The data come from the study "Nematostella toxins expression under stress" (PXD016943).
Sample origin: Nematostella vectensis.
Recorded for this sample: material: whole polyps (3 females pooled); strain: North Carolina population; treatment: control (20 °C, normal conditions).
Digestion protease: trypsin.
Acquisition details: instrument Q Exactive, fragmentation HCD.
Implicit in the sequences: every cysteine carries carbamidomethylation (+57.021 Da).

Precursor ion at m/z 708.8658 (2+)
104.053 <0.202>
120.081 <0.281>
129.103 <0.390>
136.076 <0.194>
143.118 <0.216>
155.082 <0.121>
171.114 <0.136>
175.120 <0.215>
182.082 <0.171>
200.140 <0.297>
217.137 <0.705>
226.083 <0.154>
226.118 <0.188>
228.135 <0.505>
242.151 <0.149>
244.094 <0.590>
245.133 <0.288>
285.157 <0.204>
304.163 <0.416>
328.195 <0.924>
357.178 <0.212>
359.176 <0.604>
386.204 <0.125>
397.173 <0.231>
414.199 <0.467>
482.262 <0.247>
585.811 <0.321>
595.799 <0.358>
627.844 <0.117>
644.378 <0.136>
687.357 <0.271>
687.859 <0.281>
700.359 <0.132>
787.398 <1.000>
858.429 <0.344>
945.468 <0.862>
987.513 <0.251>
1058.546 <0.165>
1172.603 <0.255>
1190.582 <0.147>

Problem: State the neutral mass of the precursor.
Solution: 1415.717 Da, from (m/z − 1.00728) × 2.

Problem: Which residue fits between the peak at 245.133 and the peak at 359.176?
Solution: The gap comes to 114.043. The residue that fits is asparagine (N), residue mass 114.043.

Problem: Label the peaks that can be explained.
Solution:
y1 175.120
y2 304.163
y7 787.398
y8 858.429
y9 945.468
y10 1058.546
y11 1172.603
b2 245.133
b3 359.176
a2 217.137
int. PG 155.082
int. IN-28 200.140
int. APG 226.118
int. IN 228.135
int. NLSA 386.204
immonium M 104.053

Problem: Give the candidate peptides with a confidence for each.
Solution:
  MINLSAPGTIDER [99%]